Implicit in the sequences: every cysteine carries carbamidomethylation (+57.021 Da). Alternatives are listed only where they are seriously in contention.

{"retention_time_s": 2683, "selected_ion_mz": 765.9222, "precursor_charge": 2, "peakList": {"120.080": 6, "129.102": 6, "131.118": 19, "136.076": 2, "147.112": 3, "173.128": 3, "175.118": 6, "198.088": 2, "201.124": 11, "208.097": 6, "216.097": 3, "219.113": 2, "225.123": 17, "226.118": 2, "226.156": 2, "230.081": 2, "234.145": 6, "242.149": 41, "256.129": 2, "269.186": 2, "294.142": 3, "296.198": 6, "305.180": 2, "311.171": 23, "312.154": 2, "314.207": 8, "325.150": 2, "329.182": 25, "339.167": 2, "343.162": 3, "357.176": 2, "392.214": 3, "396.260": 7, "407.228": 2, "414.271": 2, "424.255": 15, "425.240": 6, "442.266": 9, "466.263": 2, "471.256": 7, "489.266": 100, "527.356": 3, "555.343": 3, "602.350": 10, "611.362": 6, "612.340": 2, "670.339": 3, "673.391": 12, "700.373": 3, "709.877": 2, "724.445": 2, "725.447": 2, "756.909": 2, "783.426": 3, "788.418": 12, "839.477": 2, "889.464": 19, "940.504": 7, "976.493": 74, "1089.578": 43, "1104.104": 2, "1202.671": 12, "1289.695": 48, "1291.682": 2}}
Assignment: LQSLLSTDALPSASK - 99%
Mods: none
Chemical formula: C66H115N17O24
Calculated mass: 1529.8301 Da
Explained intensity: 83%
Bonds covered: 13 of 14
Observed mass: 1529.830 Da
Order not fixed by the main ion series: L1-Q2
Fragment ions: 129.102 -> y(1)-H2O | 147.112 -> y(1) | 173.128 -> int. SL-CO | 198.088 -> int. QS-H2O | 201.124 -> int. SL | 216.097 -> int. QS | 225.123 -> b(2)-NH3 | 234.145 -> y(2) | 242.149 -> b(2) | 256.129 -> int. PSA | 296.198 -> int. SLL-H2O | 305.180 -> y(3) | 311.171 -> b(3)-H2O | 312.154 -> b(3)-NH3 | 314.207 -> int. SLL | 329.182 -> b(3) | 343.162 -> int. PSAS | 392.214 -> y(4) | 414.271 -> a(4) | 424.255 -> b(4)-H2O | 425.240 -> b(4)-NH3 | 442.266 -> b(4) | 471.256 -> y(5)-H2O | 489.266 -> y(5) | 602.350 -> y(6) | 673.391 -> y(7) | 700.373 -> y(14)-H2O++ | 788.418 -> y(8) | 889.464 -> y(9) | 976.493 -> y(10) | 1089.578 -> y(11) | 1202.671 -> y(12) | 1289.695 -> y(13)

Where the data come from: organism=Homo sapiens. Ions fragmented via HCD.